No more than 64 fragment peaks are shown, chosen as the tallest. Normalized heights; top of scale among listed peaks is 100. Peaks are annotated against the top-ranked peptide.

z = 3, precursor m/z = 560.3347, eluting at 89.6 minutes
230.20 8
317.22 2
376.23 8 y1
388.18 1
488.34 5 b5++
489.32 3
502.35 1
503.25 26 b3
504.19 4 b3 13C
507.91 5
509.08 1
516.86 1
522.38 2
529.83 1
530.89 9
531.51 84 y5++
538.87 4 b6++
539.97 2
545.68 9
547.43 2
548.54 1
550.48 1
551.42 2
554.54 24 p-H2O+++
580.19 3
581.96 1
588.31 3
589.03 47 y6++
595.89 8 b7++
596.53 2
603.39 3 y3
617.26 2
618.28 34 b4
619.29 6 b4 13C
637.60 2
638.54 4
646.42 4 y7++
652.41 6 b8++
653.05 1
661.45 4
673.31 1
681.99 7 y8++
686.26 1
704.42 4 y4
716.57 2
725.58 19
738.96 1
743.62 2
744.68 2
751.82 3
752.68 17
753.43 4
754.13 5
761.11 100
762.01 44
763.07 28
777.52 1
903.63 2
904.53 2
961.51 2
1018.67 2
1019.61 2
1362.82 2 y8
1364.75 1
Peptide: [+229.1629]-SADDK[+229.1629]TNIK[+229.1629]
Confidence in the match: very high
Formula: C64[13C]12H130N15[15N]3O23 | Precursor error: -2.8 ppm | Intensity explained: 47% | Bond coverage: 8 of 8 | Neutral mass: 1677.982 Da | Order not shown by the fragments: none

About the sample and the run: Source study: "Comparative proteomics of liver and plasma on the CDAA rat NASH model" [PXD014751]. Organism: Rattus norvegicus. Conditions of this sample: strain: Han Wistar (RjHan:WI); time: 12 weeks on diet; diet: CDAA and CSAA animals mixed in one TMT plex. Digest: trypsin. For these measurements the instrument was Orbitrap Fusion Lumos and fragmentation was done by CID. Fragment m/z values are accurate only to about 0.5.